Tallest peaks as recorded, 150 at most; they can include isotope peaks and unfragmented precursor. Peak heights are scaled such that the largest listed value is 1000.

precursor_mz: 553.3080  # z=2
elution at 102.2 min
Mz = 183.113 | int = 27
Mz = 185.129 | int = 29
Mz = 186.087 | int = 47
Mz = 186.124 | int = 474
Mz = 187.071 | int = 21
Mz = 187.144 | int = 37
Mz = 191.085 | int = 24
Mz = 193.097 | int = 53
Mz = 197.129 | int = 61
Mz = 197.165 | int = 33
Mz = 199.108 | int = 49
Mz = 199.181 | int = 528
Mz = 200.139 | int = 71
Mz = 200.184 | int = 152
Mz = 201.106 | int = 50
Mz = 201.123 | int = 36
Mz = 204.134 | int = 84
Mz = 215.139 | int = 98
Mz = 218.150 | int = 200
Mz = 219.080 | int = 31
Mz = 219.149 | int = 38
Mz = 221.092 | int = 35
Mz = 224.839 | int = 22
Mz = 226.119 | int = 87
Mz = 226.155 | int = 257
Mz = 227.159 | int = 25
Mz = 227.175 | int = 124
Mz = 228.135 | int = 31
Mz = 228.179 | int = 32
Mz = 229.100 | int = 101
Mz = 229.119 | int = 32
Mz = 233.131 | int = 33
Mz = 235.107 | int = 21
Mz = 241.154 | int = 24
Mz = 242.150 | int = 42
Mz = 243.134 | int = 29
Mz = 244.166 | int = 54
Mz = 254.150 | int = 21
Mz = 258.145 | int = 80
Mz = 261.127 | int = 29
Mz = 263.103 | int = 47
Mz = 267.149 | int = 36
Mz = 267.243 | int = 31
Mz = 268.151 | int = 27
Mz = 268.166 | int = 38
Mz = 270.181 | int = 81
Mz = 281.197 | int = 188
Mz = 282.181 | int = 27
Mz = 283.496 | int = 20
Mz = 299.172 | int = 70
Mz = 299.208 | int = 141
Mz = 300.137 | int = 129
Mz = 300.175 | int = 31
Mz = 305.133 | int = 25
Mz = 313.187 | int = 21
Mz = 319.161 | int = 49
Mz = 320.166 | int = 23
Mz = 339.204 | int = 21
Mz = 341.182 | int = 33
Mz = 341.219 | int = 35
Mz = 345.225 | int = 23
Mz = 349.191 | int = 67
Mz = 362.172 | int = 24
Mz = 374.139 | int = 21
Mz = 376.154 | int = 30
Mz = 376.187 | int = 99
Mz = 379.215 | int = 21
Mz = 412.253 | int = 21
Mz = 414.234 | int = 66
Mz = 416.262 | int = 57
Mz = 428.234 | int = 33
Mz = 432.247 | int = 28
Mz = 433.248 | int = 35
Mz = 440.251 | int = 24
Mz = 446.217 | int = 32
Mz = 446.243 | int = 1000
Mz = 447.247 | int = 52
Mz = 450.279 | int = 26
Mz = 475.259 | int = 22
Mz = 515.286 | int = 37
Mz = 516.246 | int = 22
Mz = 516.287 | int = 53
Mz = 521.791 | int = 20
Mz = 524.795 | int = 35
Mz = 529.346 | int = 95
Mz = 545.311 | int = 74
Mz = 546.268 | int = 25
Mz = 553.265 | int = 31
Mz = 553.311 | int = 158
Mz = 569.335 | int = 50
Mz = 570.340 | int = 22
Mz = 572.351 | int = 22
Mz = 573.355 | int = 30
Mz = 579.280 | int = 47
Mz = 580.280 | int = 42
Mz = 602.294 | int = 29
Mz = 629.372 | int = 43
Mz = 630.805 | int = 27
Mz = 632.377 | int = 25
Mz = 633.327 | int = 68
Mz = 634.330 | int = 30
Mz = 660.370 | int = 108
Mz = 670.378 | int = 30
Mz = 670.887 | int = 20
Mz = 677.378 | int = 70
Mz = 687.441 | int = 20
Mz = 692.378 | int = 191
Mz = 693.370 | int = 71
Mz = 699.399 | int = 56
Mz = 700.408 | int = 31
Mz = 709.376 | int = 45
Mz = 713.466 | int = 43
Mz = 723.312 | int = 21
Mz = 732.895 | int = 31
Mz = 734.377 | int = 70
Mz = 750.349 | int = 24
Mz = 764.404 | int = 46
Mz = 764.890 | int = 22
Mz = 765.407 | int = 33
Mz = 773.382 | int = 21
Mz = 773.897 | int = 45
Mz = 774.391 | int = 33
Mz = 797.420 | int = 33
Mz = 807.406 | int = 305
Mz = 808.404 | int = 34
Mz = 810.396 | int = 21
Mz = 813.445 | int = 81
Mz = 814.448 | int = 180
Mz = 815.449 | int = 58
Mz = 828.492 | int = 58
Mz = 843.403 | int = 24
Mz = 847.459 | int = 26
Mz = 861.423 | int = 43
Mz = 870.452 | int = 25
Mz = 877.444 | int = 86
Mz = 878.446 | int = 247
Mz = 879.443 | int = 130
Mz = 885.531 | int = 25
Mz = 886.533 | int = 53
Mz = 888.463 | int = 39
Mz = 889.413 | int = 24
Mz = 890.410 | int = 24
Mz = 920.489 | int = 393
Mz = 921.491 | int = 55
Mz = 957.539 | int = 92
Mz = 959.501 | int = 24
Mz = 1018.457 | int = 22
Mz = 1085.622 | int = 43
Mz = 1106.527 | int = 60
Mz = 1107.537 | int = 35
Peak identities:
186.124 b2
197.129 VP internal
200.139 y2-18
201.106 PM-28 internal
201.123 y2-17
218.150 y2
229.100 PM internal
229.119 LD internal
235.107 DF-28 internal
263.103 DF internal
281.197 b3-18
282.181 b3-17
299.208 b3
300.137 PMA internal
349.191 y3
362.172 DFV internal
376.187 LDF internal
379.215 b7^2
414.234 b4
428.234 y4-18
446.243 y4
447.247 y4 M+1
475.259 LDFV internal
516.287 y9-17^2
524.795 y9^2
545.311 y5
553.311 prec^2
632.377 a6
660.370 b6
692.378 y6
807.406 y7
808.404 y7 M+1
870.452 b8-18
888.463 b8
920.489 y8
921.491 y8 M+1
959.501 b9
Leading candidate: GKLDFVPMAK, secure
Elemental formula: C51H84N12O13S
Calculated mass: 1104.6002 Da
Error: +1.2 ppm
Bonds covered: 9 of 9
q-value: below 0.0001
Measured neutral mass: 1104.601 Da
Order not shown by the fragments: none
Further peaks fit a co-eluting peptide: LINAIM[+15.9949]LDGK (2+), giving y2 204.134, b2 227.175, y3 319.161, b3 341.219, b4 412.253, y4 432.247, y5 579.280, y8 877.444

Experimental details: Material from Chlorobaculum tepidum TLS was analysed. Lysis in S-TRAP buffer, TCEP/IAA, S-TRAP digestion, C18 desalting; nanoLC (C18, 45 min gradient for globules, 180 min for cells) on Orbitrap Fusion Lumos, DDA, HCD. Digestion enzyme: trypsin. Ions fragmented via HCD.